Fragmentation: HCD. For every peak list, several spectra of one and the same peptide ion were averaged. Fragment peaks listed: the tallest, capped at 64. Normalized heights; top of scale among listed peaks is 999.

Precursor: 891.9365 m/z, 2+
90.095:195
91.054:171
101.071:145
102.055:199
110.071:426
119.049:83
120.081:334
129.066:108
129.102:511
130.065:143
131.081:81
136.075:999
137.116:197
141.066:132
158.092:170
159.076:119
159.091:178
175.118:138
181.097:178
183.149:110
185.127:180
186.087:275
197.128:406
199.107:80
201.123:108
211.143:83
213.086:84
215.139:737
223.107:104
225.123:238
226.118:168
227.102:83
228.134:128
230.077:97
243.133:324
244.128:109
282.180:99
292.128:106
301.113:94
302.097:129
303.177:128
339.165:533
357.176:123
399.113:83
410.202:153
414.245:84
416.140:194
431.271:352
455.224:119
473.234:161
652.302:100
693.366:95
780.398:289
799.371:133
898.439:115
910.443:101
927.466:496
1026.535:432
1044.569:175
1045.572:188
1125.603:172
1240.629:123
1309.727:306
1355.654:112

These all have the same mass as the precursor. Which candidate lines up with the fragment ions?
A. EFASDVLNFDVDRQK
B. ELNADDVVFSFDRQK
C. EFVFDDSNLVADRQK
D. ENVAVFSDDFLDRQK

B (ELNADDVVFSFDRQK).

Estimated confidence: near certain
Peak assignments: 101.07 is immonium Q | 102.06 is a1 | 120.08 is immonium F | 129.10 is y1-H2O | 215.14 is a2 | 225.12 is b2-H2O | 243.13 is b2 | 301.11 is NAD internal | 302.10 is ADD internal | 339.17 is b3-H2O | 357.18 is b3 | 410.20 is b4-H2O | 414.25 is y3-NH3 | 416.14 is NADD internal | 431.27 is y3 | 693.37 is y5 | 780.40 is y6 | 910.44 is y7-NH3 | 927.47 is y7 | 1026.54 is y8 | 1125.60 is y9 | 1240.63 is y10 | 1355.65 is y11